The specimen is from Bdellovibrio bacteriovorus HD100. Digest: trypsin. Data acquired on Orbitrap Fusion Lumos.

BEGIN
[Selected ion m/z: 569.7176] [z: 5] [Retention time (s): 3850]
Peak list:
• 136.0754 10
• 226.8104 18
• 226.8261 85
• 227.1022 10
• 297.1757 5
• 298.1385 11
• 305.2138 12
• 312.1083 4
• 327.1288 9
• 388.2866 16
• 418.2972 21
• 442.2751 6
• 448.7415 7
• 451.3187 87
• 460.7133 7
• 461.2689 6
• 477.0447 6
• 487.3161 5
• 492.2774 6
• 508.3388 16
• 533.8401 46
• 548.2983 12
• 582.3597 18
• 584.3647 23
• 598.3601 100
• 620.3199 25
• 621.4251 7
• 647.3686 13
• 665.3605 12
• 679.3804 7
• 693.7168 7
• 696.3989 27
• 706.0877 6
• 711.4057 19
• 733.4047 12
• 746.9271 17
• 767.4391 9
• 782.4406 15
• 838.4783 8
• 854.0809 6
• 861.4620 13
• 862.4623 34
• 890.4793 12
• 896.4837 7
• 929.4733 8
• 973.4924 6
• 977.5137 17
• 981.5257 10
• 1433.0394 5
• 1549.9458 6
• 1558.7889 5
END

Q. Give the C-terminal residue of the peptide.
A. Lysine, i.e. K.

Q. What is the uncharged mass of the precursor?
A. That works out to 2843.552 Da: (m/z − 1.00728) × 5.

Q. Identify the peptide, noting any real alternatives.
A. [TMTpro]-LSEK[TMTpro]EPEAASELNAANMK[TMTpro]
Conf.: confident, 99%
Runners-up: none in contention

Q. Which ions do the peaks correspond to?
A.
451.32  y1
582.36  y2
696.40  y3
767.44  y4
838.48  y5
418.30  b1
533.84  b4^2+
598.36  b5^2+
711.41  b7^2+
746.93  b8^2+
782.44  b9^2+
890.48  b11^2+
679.38  y3-NH3
487.32  b2-H2O
227.10  internal EP
298.14  internal PEA
305.21  intact tag